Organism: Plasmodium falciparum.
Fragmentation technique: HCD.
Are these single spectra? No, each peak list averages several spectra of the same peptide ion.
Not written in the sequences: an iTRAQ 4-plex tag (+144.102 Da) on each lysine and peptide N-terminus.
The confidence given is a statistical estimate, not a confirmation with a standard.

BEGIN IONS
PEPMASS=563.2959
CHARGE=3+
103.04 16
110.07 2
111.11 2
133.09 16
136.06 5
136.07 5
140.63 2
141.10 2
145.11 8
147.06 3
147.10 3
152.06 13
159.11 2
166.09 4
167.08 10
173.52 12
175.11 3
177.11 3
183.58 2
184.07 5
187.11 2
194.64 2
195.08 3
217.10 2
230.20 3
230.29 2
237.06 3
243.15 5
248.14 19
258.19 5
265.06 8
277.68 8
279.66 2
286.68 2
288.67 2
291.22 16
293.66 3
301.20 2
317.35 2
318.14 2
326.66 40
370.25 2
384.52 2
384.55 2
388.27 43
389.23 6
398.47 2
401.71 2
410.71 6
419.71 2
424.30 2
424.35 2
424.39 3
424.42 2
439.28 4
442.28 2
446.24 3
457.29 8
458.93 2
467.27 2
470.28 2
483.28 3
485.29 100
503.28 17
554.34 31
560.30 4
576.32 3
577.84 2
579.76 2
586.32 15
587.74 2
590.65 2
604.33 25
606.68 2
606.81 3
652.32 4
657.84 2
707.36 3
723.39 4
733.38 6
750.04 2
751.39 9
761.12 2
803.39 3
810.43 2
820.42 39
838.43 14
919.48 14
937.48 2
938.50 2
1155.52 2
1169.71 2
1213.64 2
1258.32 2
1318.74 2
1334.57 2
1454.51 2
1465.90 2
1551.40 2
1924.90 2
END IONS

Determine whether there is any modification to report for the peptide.
Yes, list phosphorylation on S10.

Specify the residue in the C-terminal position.
Lysine, K.

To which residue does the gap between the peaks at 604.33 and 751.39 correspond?
Difference 147.06, in line with phenylalanine (F) (residue mass 147.07).

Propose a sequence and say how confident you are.
#1 IMNTFSVVPS(ph)PK - 99%

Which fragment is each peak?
{"y2": 388.27, "y4(2+)": 326.66, "b6-H2O": 820.42, "y4-H3PO4": 554.34, "b4": 604.33, "b3": 503.28, "y1": 291.22, "b4-H2O": 586.32, "b6": 838.43, "b7-H2O": 919.48, "b5": 751.39, "y4-H3PO4(2+)": 277.68, "y3-H3PO4": 457.29, "int(PS(ph))": 265.06, "tag ion": 145.11, "b2": 389.23, "b5-H2O": 733.38, "b1": 258.19, "a5": 723.39, "y4": 652.32, "a1": 230.20, "a4": 576.32, "int(PS(ph)-CO)": 237.06, "b7": 937.48, "a6": 810.43, "int(SV-CO)": 159.11, "int(SV)": 187.11, "y2(2+)": 194.64, "y2-H2O": 370.25, "b7 isotope": 938.50}